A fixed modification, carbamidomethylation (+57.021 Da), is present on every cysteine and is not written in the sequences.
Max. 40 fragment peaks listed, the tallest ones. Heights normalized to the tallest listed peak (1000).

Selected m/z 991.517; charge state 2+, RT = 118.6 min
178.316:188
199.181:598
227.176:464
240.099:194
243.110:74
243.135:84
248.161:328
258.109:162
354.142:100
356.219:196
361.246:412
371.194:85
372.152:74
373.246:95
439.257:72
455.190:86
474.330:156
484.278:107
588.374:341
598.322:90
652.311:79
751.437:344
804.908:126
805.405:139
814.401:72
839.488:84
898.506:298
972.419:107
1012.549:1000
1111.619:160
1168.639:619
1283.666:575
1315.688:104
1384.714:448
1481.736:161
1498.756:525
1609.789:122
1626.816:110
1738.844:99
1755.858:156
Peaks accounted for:
- y8, 1012.55
- y10, 1168.64
- a2, 199.18
- y11, 1283.67
- y13, 1498.76
- b2, 227.18
- y12, 1384.71
- y3, 361.25
- y6, 751.44
- y5, 588.37
- y2, 248.16
- y7, 898.51
- b3, 356.22
- EQ-H2O internal, 240.10
- EQ internal, 258.11
- y13-NH3, 1481.74
- y9, 1111.62
- y15, 1755.86
- y4, 474.33
- y14-NH3(2+), 805.41
- y14-H2O(2+), 804.91
- y14-NH3, 1609.79
- y14, 1626.82
- b4, 484.28
- EQN-H2O internal, 354.14
- y15-NH3, 1738.84
- b5, 598.32
- IEQ internal, 371.19
- IE internal, 243.14
- EQN internal, 372.15
- QN internal, 243.11
- b7, 814.40
Sequences that fit:
* IIEQNTDGVNFYNILTK 0.99
Explained intensity: 91%
Bonds covered: 14 of 16
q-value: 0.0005
Protein match: Retinoid-inducible serine carboxypeptidase (SCPEP1, Q9HB40)
Location: 259-275
Taxon: Homo sapiens

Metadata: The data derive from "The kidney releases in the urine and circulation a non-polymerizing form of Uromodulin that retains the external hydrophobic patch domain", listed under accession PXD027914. Derived from Homo sapiens. The sample: method: Orbitrap Fusion Lumos, trypsin digest, EThcD. The digestion used trypsin. Method used for fragmentation: HCD.